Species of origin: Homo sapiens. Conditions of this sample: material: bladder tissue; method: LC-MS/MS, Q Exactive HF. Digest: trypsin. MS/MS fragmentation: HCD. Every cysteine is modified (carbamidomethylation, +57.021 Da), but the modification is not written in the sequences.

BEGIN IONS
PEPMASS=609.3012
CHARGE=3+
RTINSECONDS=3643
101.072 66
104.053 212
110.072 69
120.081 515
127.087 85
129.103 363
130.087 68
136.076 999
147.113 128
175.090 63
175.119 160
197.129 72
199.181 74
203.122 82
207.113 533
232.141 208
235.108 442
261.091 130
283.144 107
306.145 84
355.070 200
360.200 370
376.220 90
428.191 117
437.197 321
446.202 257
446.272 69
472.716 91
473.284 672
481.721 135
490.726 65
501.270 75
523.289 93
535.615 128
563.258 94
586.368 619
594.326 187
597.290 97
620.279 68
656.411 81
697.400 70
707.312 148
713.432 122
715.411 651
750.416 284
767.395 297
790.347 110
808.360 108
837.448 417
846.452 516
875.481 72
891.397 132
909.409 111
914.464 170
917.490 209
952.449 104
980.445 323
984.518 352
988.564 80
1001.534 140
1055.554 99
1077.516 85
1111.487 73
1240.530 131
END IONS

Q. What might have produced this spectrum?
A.
* QRYDGSTTAMEILQGR (firm)

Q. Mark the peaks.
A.
ion	m/z
y1	175.12
y2	232.14
y3	360.20
y4	473.28
y5	586.37
y6	715.41
y7	846.45
y8	917.49
b4	563.26
b5	620.28
b6	707.31
b7	808.36
b8	909.41
b9	980.45
b9²⁺	490.73
b10	1111.49
b11	1240.53
y6-H2O	697.40
b7-H2O	790.35
b8-H2O	891.40
b8-H2O²⁺	446.20
b9-H2O²⁺	481.72
a1	101.07
a9	952.45
internal-ME	261.09
imm. M	104.05
imm. Y	136.08

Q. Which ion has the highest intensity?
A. It is imm. Y at m/z 136.076: the immonium ion of tyrosine.

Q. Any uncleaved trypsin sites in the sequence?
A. Count: 1. Location: after R2.

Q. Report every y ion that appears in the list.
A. y1, y2, y3, y4, y5, y6, y7 and y8.

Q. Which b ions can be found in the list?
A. b4, b5, b6, b7, b8, b9, b10 and b11.